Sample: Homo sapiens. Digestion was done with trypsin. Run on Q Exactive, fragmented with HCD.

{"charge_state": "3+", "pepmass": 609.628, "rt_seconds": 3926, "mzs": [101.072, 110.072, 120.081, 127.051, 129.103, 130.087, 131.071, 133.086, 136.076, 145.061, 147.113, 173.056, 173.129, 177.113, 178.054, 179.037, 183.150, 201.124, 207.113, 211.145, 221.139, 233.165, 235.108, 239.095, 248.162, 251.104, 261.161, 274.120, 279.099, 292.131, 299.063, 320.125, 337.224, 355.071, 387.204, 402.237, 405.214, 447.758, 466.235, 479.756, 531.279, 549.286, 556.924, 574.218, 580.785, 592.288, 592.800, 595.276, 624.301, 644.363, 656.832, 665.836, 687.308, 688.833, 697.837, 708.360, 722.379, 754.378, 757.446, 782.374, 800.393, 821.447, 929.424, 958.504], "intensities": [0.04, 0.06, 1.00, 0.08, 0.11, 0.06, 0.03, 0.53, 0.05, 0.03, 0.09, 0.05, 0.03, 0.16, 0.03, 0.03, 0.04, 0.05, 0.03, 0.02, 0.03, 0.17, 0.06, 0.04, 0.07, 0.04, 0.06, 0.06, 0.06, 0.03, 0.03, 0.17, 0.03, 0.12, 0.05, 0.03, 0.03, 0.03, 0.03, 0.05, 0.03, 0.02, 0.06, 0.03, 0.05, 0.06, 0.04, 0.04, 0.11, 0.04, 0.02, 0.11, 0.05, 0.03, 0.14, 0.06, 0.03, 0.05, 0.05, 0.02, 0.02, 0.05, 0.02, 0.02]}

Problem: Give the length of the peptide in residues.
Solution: It has 16 residues.

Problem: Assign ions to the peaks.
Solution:
y1 +K: 147.113
y2 +T: 248.162
y4 +M(ox)A: 466.235
y5 +E: 595.276
y6 +I: 708.360
y7 +L: 821.447
y8 +H: 958.504
y8 2+: 479.756
y10 2+ +SD: 580.785
y11 2+ +S: 624.301
y12 2+ +F: 697.837
y13 2+ +L: 754.378
b2 +GD: 173.056
b3 +F: 320.125
y1-H2O: 129.103
y1-NH3: 130.087
y4-CH4SO: 402.237
y5-CH4SO: 531.279
y6-CH4SO: 644.363
y7-CH4SO: 757.446
y8-CH4SO 2+: 447.758
y12-CH4SO 2+: 665.836
y12-H2O 2+: 688.833
y13-CH4SO 2+: 722.379
a2: 145.061
a3: 292.131
FS-CO internal: 207.113
FL-CO internal: 233.165
FS internal: 235.108
FL internal: 261.161
Imm-H: 110.072
Imm-F: 120.081

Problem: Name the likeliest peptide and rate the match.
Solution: GDFLFSSDHLIEM(ox)ATK
Estimated confidence: 99%
Competing matches: nothing close

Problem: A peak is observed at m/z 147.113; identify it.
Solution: Ion y1 is the peak at m/z 147.113: the last residue (K), charge 1+.